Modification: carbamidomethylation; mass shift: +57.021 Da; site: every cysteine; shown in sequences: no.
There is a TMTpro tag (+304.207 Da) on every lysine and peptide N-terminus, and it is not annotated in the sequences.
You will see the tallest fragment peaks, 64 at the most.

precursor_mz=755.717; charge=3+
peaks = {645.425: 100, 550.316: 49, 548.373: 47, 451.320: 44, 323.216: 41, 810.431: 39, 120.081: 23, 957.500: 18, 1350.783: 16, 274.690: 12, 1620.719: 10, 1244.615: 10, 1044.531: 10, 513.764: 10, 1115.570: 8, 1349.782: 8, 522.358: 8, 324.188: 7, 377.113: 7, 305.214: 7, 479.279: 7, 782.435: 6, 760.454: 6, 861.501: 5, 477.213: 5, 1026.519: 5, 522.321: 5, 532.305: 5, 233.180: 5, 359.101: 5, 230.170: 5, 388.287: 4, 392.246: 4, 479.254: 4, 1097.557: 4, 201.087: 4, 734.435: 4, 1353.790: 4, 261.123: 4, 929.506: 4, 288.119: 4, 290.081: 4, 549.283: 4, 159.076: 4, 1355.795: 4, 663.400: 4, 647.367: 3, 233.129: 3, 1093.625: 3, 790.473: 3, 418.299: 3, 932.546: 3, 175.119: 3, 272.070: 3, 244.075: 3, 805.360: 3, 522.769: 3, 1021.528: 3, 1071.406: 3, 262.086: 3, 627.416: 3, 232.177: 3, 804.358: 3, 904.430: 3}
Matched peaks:
451.320,y1
548.373,y2
274.690,y2++
645.425,y3
323.216,y3++
760.454,y4
861.501,y5
1021.528,y6
392.246,b1
479.279,b2
550.316,b3
647.367,b4
810.431,b5
957.500,b6
1044.531,b7
1115.570,b8
1244.615,b9
1620.719,b12
627.416,y3-H2O
532.305,b3-H2O
1026.519,b7-H2O
1097.557,b8-H2O
522.321,a3
782.435,a5
929.506,a6
159.076,internal SA
201.087,internal AE
233.129,internal PY-CO
244.075,internal CT-H2O
261.123,internal PY
262.086,internal CT
272.070,internal EC-H2O
288.119,internal SAE
290.081,internal EC
359.101,internal CTD-H2O
377.113,internal CTD
120.081,imm(F)
305.214,intact tag
Ranking:
#1 SSAPYFSAECTDPPK, probability 99%
Theoretical neutral mass: 2264.1280 Da | Matched intensity: 81% | Bonds covered: 14 of 14 | Protein match: TBC domain-containing protein kinase-like protein (Tbck, Q8BM85) | Protein's organism: Mus musculus | Measured neutral mass: 2264.129 Da

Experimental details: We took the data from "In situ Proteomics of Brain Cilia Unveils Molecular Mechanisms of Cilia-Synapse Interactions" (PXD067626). This sample is of Mus musculus origin. Protease for the digest: trypsin. The fragmentation method was HCD.